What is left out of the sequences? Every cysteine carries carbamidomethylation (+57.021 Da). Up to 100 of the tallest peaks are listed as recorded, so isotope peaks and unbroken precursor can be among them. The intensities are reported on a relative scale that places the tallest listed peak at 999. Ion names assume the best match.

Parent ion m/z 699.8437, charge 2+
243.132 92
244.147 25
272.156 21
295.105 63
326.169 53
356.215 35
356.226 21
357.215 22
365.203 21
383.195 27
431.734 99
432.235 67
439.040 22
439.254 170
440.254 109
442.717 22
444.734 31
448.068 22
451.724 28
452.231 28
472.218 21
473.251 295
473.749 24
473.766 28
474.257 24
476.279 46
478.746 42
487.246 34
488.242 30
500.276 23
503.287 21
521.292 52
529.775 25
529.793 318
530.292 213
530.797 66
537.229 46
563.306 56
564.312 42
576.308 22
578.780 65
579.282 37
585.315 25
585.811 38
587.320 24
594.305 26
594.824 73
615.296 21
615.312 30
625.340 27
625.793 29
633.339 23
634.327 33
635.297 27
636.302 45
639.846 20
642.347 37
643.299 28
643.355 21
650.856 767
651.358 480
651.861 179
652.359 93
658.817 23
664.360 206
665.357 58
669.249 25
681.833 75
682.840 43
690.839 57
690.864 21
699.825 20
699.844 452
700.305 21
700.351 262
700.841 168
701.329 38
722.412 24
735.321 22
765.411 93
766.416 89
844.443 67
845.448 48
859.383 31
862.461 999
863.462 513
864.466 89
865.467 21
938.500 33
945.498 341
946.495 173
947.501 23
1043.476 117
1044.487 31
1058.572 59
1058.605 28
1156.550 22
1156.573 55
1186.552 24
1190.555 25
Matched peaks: 476.28 y4, 563.31 y5 +S, 664.36 y6 +T, 765.41 y7 +T, 862.46 y8 +P, 431.73 y8++, 1043.48 y9 +T[Phospho], 1156.55 y10 +L, 578.78 y10++, 643.30 y11++ +E, 243.13 b2 +LE, 356.22 b3 +L, 537.23 b4 +T[Phospho], 735.32 b6 +PT, 844.44 y8-H2O, 945.50 y9-H3PO4, 473.25 y9-H3PO4++, 1058.57 y10-H3PO4, 529.79 y10-H3PO4++, 594.31 y11-H3PO4++, 439.25 b4-H3PO4, 938.50 b9-H3PO4, 650.86 precursor-H3PO4++, 690.84 precursor-H2O++, 699.84 precursor++, 295.11 int(LT[Phospho]), 432.24 y8++ iso1, 473.75 y9-H3PO4++ iso1, 530.29 y10-H3PO4++ iso1, 530.80 y10-H3PO4++ iso2, 564.31 y5 iso1, 579.28 y10++ iso1, 651.36 precursor-H3PO4++ iso1, 651.86 precursor-H3PO4++ iso2, 652.36 precursor-H3PO4++ iso3, 700.35 precursor++ iso1, 766.42 y7 iso1, 845.45 y8-H2O iso1, 863.46 y8 iso1, 864.47 y8 iso2, 865.47 y8 iso3, 946.50 y9-H3PO4 iso1, 947.50 y9-H3PO4 iso2, 1044.49 y9 iso1
Suggested sequence: LELT[Phospho]PTTSLSTR
Posterior probability: 99%
Chemical formula: C56H100N15O24P
Share of listed intensity explained: 78%
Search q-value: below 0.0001
Protein match: Substance-K receptor (TACR2, P21452)
Location: 336-347
Organism: Homo sapiens
Observed mass: 1397.673 Da
Stretches of unproven order: L9-R12

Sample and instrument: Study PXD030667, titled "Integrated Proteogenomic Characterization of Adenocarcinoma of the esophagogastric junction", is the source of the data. Taxon: Homo sapiens. The peptides come from proteins digested with trypsin. Measurements were performed with autoflex as the instrument.